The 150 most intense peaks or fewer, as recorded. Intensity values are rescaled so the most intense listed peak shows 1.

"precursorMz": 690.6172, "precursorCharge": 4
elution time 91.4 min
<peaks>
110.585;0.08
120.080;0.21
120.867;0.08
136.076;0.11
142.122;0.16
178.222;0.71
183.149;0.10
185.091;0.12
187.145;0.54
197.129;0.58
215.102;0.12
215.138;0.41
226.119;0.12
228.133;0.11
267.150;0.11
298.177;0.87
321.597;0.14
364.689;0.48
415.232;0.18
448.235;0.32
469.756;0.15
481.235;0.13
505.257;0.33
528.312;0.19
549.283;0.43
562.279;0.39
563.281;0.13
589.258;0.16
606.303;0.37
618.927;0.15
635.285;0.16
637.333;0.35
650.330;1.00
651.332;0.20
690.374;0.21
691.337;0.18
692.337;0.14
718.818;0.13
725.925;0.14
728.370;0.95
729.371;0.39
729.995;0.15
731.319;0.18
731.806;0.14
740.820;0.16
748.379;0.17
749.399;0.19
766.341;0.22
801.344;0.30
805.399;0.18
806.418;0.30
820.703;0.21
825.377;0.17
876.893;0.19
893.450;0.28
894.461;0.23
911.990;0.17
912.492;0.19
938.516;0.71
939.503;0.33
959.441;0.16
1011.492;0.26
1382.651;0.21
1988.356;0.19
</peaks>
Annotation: y(6) = 728.370; y(6)(2+) = 364.689; y(8) +PI = 938.516; y(8)(2+) = 469.756; b(2) +VD = 215.102; b(5) +FSL = 562.279; b(11)(2+) = 635.285; b(12) +I = 1382.651; b(13)(2+) +L = 748.379; imm(F) = 120.080; b(5) iso1 = 563.281; y(6) iso1 = 729.371
Candidates:
1) VDFSLSSDRDFILLNVPIPQEQAR | 90%
Mods: none
Chemical formula: C123H195N33O39
Calculated mass: 2758.4290 Da
Precursor mass error: +3.9 ppm
Share of listed intensity explained: 24%
Backbone bonds with an ion: 7 of 23
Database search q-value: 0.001
Order not fixed by the main ion series: V1-D2, F3-L5, S6-F11, L14-V16, P17-I18, P19-R24

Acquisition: For digestion, trypsin was used. The instrument was Orbitrap Fusion Lumos, and the fragmentation method was HCD.